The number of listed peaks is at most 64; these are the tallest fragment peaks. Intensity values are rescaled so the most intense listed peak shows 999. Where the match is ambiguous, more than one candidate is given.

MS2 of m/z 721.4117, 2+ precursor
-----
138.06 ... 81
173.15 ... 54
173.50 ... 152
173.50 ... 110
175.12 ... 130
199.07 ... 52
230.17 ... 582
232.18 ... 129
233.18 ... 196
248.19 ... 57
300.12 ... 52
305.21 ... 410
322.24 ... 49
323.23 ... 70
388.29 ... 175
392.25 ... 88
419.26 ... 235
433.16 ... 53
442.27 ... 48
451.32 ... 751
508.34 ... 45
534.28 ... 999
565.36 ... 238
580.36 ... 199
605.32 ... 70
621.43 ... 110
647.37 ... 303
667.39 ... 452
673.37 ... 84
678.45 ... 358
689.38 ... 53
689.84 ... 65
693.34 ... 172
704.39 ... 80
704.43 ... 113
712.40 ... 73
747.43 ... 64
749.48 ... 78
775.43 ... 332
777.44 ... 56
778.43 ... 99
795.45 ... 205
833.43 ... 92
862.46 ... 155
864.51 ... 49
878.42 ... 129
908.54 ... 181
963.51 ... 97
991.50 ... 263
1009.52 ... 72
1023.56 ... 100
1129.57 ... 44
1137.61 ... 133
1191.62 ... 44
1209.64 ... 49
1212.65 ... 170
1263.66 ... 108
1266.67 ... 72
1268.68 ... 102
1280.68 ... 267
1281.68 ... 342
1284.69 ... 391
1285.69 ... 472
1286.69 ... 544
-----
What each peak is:
* 451.32 = y1 +K(tmtpro)
* 580.36 = y2 +E
* 667.39 = y3 +S
* 795.45 = y4 +Q
* 908.54 = y5 +I
* 1023.56 = y6 +D
* 419.26 = b1 +(tmtpro)-N
* 534.28 = b2 +D
* 647.37 = b3 +I
* 775.43 = b4 +Q
* 862.46 = b5 +S
* 991.50 = b6 +E
* 777.44 = y4-H2O
* 778.43 = y4-NH3
* 747.43 = a4
* 963.51 = a6
* 712.40 = precursor-H2O 2+
* 305.21 = intact tag
Interpretation: (tmtpro)-NDIQSEK(tmtpro)
Estimated confidence: 99%
Elemental formula: C49[13C]14H106N12[15N]4O21
Monoisotopic mass: 1440.8070 Da
Precursor error: +1.3 ppm
Share of listed intensity explained: 43%
Backbone bonds with an ion: 6 of 6
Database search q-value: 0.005
Protein match: Transient receptor potential cation channel subfamily M member 3 (Trpm3, A0A8I6ALW5)
Location: 118-124
Taxon: Rattus norvegicus
Neutral mass: 1440.809 Da
Residues whose order the peaks leave open: none

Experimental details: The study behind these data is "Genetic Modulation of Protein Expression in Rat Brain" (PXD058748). Organism(s): Rattus norvegicus. Experimental condition: material: whole brain. Proteins were subjected to digestion with trypsin. Note that the data were acquired on Orbitrap Fusion with HCD fragmentation.